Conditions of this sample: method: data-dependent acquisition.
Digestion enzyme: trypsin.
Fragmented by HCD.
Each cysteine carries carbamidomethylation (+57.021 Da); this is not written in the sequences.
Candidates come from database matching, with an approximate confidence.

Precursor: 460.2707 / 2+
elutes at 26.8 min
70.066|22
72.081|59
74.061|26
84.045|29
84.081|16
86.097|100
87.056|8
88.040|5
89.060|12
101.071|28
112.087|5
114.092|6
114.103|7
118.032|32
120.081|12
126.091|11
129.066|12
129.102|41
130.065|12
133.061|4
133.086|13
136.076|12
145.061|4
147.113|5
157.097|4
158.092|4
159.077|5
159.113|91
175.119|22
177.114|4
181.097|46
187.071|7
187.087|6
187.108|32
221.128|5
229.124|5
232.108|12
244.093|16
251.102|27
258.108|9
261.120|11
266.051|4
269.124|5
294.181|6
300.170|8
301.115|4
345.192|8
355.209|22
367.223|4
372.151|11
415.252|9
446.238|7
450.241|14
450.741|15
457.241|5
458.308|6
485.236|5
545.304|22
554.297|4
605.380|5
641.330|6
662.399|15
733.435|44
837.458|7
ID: SVAGFK[+42.0106]IR [90%]
Chemical formula: C42H70N12O11
Error: -2.0 ppm
Matched intensity: 41%
Backbone bonds with an ion: 5 of 7
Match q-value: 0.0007
Observed mass: 918.527 Da
Peak annotations: imm L/I = 86.097; a2 = 159.113; imm V = 72.081; y6 = 733.435; b2 = 187.108; y1 = 175.119; y5 = 662.399; imm F = 120.081; imm K(ac)-NH3 = 126.091; internal AGFK[+42.0106] = 446.238; y3 = 458.308; imm R-NH3 = 112.087; y4 = 605.380; y1-NH3 = 158.092; y6(2+) = 367.223